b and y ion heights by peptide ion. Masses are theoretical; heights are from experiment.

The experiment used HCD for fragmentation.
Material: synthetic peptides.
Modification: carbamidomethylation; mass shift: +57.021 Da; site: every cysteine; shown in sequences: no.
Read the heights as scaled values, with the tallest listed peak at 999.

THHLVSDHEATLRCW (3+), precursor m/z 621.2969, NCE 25
```
239.114: 789 "b2"
376.173: 158 "b3"
464.225: 158 "b8++"
528.747: 315 "b9++"
536.753: 158 "y8++"
564.265: 105 "b10++"
637.783: 105 "y10++"
687.317: 105 "y11++"
735.361: 105 "y5"
743.859: 210 "y12++"
790.384: 53 "b7"
806.398: 210 "y6"
812.388: 999 "y13++"
935.440: 105 "y7"
```

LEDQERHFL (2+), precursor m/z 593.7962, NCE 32
```
132.102: 20 "y1"
243.134: 330 "b2"
279.170: 230 "y2"
358.161: 100 "b3"
415.219: 130 "y6++"
454.715: 380 "b7++"
472.733: 200 "y7++"
486.219: 30 "b4"
528.249: 290 "b8++"
537.254: 629 "y8++"
572.330: 230 "y4"
615.262: 30 "b5"
701.373: 250 "y5"
771.363: 380 "b6"
829.432: 350 "y6"
908.422: 539 "b7"
944.458: 999 "y7"
1055.490: 110 "b8"
1073.501: 470 "y8"
```

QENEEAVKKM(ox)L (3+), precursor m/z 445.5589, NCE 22
```
132.102: 28 "y1"
258.108: 56 "b2"
268.167: 42 "y4++"
317.701: 28 "y5++"
353.220: 239 "y6++"
417.741: 295 "y7++"
482.263: 295 "y8++"
501.194: 28 "b4"
535.327: 56 "y4"
539.284: 999 "y9++"
602.287: 56 "b10++"
603.805: 197 "y10++"
630.237: 28 "b5"
634.396: 42 "y5"
705.433: 42 "y6"
834.475: 14 "y7"
```

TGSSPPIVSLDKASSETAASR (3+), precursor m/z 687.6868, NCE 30
```
159.076: 120 "b2"
246.108: 50 "b3"
333.140: 20 "b4"
333.188: 10 "y3"
504.259: 20 "y10++"
505.273: 50 "y5"
618.315: 20 "y12++"
634.315: 30 "y6"
661.831: 120 "y13++"
711.365: 100 "y14++"
721.348: 40 "y7"
767.907: 50 "y15++"
808.380: 120 "y8"
816.434: 440 "y16++"
864.960: 999 "y17++"
879.417: 110 "y9"
908.476: 180 "y18++"
951.992: 170 "y19++"
980.503: 70 "y20++"
1007.512: 50 "y10"
1122.539: 40 "y11"
1235.623: 10 "y12"
1322.655: 50 "y13"
1421.723: 20 "y14"
```

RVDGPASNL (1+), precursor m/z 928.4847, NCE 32
```
256.177: 40 "b2"
371.204: 999 "b3"
428.225: 50 "b4"
558.288: 30 "y6"
683.347: 20 "b7"
797.390: 60 "b8"
```

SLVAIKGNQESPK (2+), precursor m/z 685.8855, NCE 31
```
147.113: 120 "y1"
201.123: 729 "b2"
244.166: 599 "y2"
300.192: 639 "b3"
331.198: 250 "y3"
371.229: 919 "b4"
444.233: 120 "y8++"
460.240: 20 "y4"
484.313: 200 "b5"
500.775: 140 "y9++"
536.293: 420 "y10++"
585.828: 709 "y11++"
642.370: 70 "y12++"
669.429: 40 "b7"
702.342: 100 "y6"
759.363: 999 "y7"
887.458: 949 "y8"
1000.542: 390 "y9"
1040.573: 80 "b10"
1071.579: 500 "y10"
1127.605: 140 "b11"
1170.648: 180 "y11"
```

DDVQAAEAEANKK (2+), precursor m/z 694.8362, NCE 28
```
147.113: 430 "y1"
231.061: 280 "b2"
275.208: 130 "y2"
330.130: 360 "b3"
458.188: 200 "b4"
460.288: 220 "y4"
529.225: 260 "b5"
530.275: 330 "y10++"
579.809: 500 "y11++"
637.323: 420 "y12++"
660.367: 250 "y6"
789.410: 350 "y7"
860.447: 719 "y8"
931.484: 999 "y9"
1059.543: 340 "y10"
```

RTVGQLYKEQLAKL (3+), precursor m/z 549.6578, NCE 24
```
132.102: 120 "y1"
258.156: 30 "b2"
260.197: 420 "y2"
271.656: 30 "b5++"
328.198: 40 "b6++"
331.234: 110 "y3"
357.224: 70 "b3"
409.730: 20 "b7++"
414.246: 50 "b4"
415.261: 90 "y7++"
444.318: 40 "y4"
496.792: 80 "y8++"
538.298: 170 "b9++"
542.305: 340 "b5"
572.377: 60 "y5"
602.328: 210 "b10++"
645.874: 20 "y11++"
655.389: 410 "b6"
658.870: 240 "b11++"
694.388: 999 "b12++"
701.419: 140 "y6"
758.436: 310 "b13++"
818.452: 390 "b7"
829.514: 130 "y7"
946.547: 30 "b8"
992.578: 70 "y8"
```

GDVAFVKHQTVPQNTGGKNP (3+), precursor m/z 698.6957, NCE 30
```
116.071: 500 "y1"
173.056: 40 "b2"
230.114: 170 "y2"
272.124: 450 "b3"
343.161: 270 "b4"
358.208: 20 "y3"
408.204: 70 "y8++"
456.730: 709 "y9++"
472.251: 70 "y5"
490.230: 170 "b5"
491.759: 90 "b9++"
542.283: 280 "b10++"
573.299: 100 "y6"
589.298: 110 "b6"
591.817: 370 "b11++"
640.343: 50 "b12++"
687.342: 180 "y7"
689.347: 40 "y13++"
704.373: 60 "b13++"
753.395: 70 "y14++"
761.394: 40 "b14++"
802.929: 60 "y15++"
811.918: 30 "b15++"
815.401: 130 "y8"
854.452: 90 "b8"
868.939: 90 "b17++"
876.463: 140 "y16++"
911.982: 140 "y17++"
912.453: 999 "y9"
932.987: 260 "b18++"
982.510: 60 "b9"
990.008: 200 "b19++"
1083.558: 50 "b10"
1112.569: 20 "y11"
1182.627: 460 "b11"
```

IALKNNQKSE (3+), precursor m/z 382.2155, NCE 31
```
148.060: 619 "y1"
185.128: 629 "b2"
235.092: 849 "y2"
363.187: 679 "y3"
424.217: 999 "y7++"
480.759: 559 "y8++"
719.332: 839 "y6"
847.427: 669 "y7"
```

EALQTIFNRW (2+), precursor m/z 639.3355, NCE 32
```
201.087: 380 "b2"
205.097: 130 "y1"
314.171: 70 "b3"
361.198: 70 "y2"
442.230: 20 "b4"
475.241: 190 "y3"
543.277: 40 "b5"
622.310: 749 "y4"
735.394: 460 "y5"
836.441: 999 "y6"
964.500: 500 "y7"
1073.574: 20 "b9"
1077.584: 100 "y8"
```